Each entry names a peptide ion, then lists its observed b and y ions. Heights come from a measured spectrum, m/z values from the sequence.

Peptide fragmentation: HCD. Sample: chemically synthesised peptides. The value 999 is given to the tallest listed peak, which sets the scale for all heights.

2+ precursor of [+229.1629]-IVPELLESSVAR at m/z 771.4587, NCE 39
175.119 250 y1+
246.156 30 y2+
343.254 999 b1+
345.224 20 y3+
432.257 30 y4+
442.323 689 b2+
519.289 200 y5+
550.801 30 y10++
648.331 40 y6+
668.418 120 b4+
761.415 60 y7+
781.502 190 b5+
874.499 110 y8+
894.586 60 b6+
1003.542 30 y9+
1023.629 40 b7+
1100.595 579 y10+
1110.661 20 b8+
1197.693 10 b9+
1199.663 190 y11+
1367.798 20 b11+

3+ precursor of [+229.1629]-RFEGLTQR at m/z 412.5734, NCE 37
175.119 999 y1+
193.639 170 b1++
303.178 140 y2+
331.695 150 b3++
360.206 280 b4++
386.271 40 b1+
404.225 500 y3+
416.748 150 b5++
467.271 120 b6++
517.309 290 y4+
531.301 80 b7++
574.331 500 y5+
703.373 230 y6+
719.404 80 b4+
832.488 70 b5+
850.442 200 y7+

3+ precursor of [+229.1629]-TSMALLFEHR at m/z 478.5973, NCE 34
156.593 20 y2++
175.119 190 y1+
294.648 100 y4++
312.178 360 y2+
331.218 30 b1+
351.190 80 y5++
418.250 160 b2+
441.220 210 y3+
549.290 440 b3+
588.289 769 y4+
620.328 999 b4+
701.373 430 y5+
733.412 519 b5+
814.457 80 y6+
846.496 70 b6+
885.494 40 y7+

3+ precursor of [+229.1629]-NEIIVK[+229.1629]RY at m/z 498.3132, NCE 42
182.081 30 y1+
338.182 40 y2+
344.213 210 b1+
397.758 20 y4++
454.300 40 y5++
473.256 999 b2+
510.842 100 y6++
575.363 40 y7++
578.379 180 b6++
586.340 619 b3+
695.440 20 y3+
699.424 260 b4+
794.509 30 y4+
798.492 80 b5+
907.593 50 y5+
1149.719 10 y7+

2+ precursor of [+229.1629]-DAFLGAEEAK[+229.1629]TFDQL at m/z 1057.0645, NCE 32
345.197 310 b1+
416.234 270 b2+
563.303 440 b3+
676.387 290 b4+
733.408 130 b5+
745.916 190 b10++
796.440 110 b11++
804.445 140 b6+
869.974 90 b12++
927.488 999 b13++
933.488 130 b7+
980.561 80 y6+
991.517 200 b14++
1051.599 110 y7+
1062.531 130 b8+
1133.568 60 b9+
1180.641 80 y8+
1309.684 40 y9+
1380.721 50 y10+
1437.742 160 y11+
1550.826 70 y12+

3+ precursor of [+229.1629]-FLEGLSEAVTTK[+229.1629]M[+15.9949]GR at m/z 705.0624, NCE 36
175.119 441 y1+
232.140 302 y2+
368.720 46 y4++
377.239 953 b1+
379.176 70 y3+
419.244 46 y5++
469.768 46 y6++
490.323 511 b2+
554.821 349 y8++
619.365 883 b3+
662.858 93 y10++
676.387 837 b4+
747.911 209 y12++
789.471 837 b5+
812.432 186 y13++
837.481 999 y5+
868.974 418 y14++
876.503 511 b6+
938.529 674 y6+
970.034 279 b14++
1005.545 767 b7+
1037.598 70 y7+
1076.583 697 b8+
1175.651 256 b9+
1276.699 93 b10+
1736.941 70 y14+

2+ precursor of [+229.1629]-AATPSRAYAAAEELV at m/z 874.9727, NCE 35
118.086 40 y1+
231.170 120 y2+
301.207 210 b1+
372.244 170 b2+
442.761 20 b7++
473.292 200 b3+
524.293 30 b8++
559.811 70 b9++
595.330 130 b10++
630.849 150 b11++
657.377 10 b5+
695.370 519 b12++
759.891 999 b13++
813.478 20 b6+
816.433 270 b14++
1047.578 10 b8+
1092.568 10 y10+
1118.616 20 b9+
1189.653 30 b10+
1260.690 30 b11+
1276.653 110 y12+
1377.701 40 y13+
1389.732 50 b12+
1448.738 70 y14+
1518.775 50 b13+

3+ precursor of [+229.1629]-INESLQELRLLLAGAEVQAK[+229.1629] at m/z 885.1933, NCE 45
343.254 649 b1+
376.276 999 y1+
447.313 679 y2+
457.297 430 b2+
558.335 539 y9++
575.371 370 y3+
586.340 589 b3+
656.875 180 b9++
673.372 849 b4+
713.417 130 b10++
769.959 110 b11++
786.456 869 b5+
803.482 200 y5+
806.011 90 y13++
826.501 50 b12++
862.019 70 b13++
874.520 130 y6+
890.530 170 b14++
914.514 599 b6+
926.049 180 b15++
931.541 270 y7+
990.570 210 b16++
1002.578 260 y8+
1043.557 729 b7+
1115.662 140 y9+
1156.641 300 b8+
1228.746 90 y10+
1341.830 60 y11+

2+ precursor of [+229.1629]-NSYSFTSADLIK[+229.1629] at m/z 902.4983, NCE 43
344.213 519 b1+
376.276 999 y1+
431.245 519 b2+
489.360 250 y2+
594.308 270 b3+
602.444 350 y3+
681.341 420 b4+
717.471 120 y4+
828.409 170 b5+
875.540 70 y6+
929.457 130 b6+
976.588 90 y7+
1016.489 80 b7+
1202.553 430 b9+

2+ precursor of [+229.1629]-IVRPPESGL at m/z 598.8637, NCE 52
132.102 210 y1+
189.123 160 y2+
276.155 60 y3+
343.254 999 b1+
405.198 20 y4+
442.323 360 b2+
502.251 210 y5+
599.304 370 y6+
755.405 20 y7+
854.473 30 y8+